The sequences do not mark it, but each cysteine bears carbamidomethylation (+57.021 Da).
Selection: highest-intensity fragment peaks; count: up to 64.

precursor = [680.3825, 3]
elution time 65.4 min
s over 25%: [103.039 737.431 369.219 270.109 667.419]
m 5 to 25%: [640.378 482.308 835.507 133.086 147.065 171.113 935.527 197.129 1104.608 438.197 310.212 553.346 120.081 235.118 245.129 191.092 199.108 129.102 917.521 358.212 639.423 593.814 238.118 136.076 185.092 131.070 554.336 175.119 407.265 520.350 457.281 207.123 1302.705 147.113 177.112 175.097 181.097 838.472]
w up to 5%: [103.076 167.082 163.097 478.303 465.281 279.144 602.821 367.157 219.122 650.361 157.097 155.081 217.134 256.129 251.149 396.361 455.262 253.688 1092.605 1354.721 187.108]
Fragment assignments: 175.119 -> y1, 482.308 -> y4, 553.346 -> y5, 640.378 -> y6, 737.431 -> y7, 369.219 -> y7++, 838.472 -> y8, 935.527 -> y9, 602.821 -> y12++, 245.129 -> b2, 358.212 -> b3, 455.262 -> b4, 554.336 -> b5, 667.419 -> b6, 835.507 -> b8, 1104.608 -> b11, 1302.705 -> b13, 465.281 -> y4-NH3, 917.521 -> y9-H2O, 593.814 -> y12-H2O++, 1354.721 -> y14-H2O, 217.134 -> a2, 639.423 -> a6, 155.081 -> internal PG, 157.097 -> internal PS-CO, 167.082 -> internal PS-H2O, 171.113 -> internal PT-CO, 181.097 -> internal PT-H2O, 185.092 -> internal PS, 197.129 -> internal PV, 199.108 -> internal PT, 238.118 -> internal PSA-H2O, 256.129 -> internal PSA, 270.109 -> internal PGD, 310.212 -> internal LPV, 407.265 -> internal PLPV, 438.197 -> internal PAPGD, 478.303 -> internal PVIPA, 520.350 -> internal PLPVI, 120.081 -> F immonium
Proposed peptide: FPLPVIPAPGDPTPSAPPLR
ID confidence: secure
Other possibilities: none found
Modifications: none
Theoretical neutral mass: 2038.1251 Da
Mass error: +0.3 ppm
Backbone bonds with an ion: 13 of 19
Source protein: ESX-3 secretion system protein EccD3 (eccD3, P9WNQ3)
Precursor neutral mass: 2038.126 Da
Residues the ladder does not order: F1-P2, P7-A8, P9-D11, P17-L19

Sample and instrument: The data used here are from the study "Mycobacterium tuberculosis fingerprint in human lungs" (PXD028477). Species listed for the study: Homo sapiens and Mycobacterium tuberculosis H37Rv. Recorded for this sample: material: exhaled breath condensate; extract: total protein, trypsin digest. The proteins were cleaved with trypsin. Mass spectrometer used: Q Exactive HF-X.